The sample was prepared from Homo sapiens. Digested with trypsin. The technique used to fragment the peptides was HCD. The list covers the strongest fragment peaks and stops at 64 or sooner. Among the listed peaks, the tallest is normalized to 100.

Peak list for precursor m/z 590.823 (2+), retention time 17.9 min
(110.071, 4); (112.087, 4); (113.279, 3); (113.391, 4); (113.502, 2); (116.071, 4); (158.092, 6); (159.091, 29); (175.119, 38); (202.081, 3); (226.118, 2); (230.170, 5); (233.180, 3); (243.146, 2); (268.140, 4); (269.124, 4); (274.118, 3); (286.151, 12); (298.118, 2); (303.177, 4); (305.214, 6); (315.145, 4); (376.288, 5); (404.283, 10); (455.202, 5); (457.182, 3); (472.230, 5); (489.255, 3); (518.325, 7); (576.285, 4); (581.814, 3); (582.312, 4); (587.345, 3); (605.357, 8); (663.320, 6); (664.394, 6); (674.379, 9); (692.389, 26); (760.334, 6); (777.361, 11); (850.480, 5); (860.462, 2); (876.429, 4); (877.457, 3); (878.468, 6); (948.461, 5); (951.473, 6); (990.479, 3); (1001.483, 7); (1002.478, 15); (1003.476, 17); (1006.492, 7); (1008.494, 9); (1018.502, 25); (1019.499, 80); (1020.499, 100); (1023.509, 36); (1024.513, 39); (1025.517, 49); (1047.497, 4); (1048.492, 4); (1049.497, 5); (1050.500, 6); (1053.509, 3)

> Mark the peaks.
112.087 immonium R-NH3, 158.092 y1-NH3, 159.091 immonium W, 175.119 y1, 286.151 y2-NH3, 303.177 y2, 305.214 whole tag, 376.288 a1, 404.283 b1, 472.230 y3-NH3, 489.255 y3, 518.325 b2, 576.285 y4, 581.814 precursor-H2O++, 582.312 precursor-NH3++, 587.345 b3-H2O, 605.357 b3, 663.320 y5, 664.394 a4, 674.379 b4-H2O, 692.389 b4, 760.334 y6-NH3, 777.361 y6, 860.462 b5-H2O, 878.468 b5

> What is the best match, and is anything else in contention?
[+304.2071]-VNSSWQR - 99%

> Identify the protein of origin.
Pyridoxal phosphate homeostasis protein (PLPBP, O94903), residues 126 to 132.

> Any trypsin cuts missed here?
None.

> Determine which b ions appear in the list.
b1, b2, b3, b4 and b5.

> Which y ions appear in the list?
y1, y2, y3, y4, y5 and y6.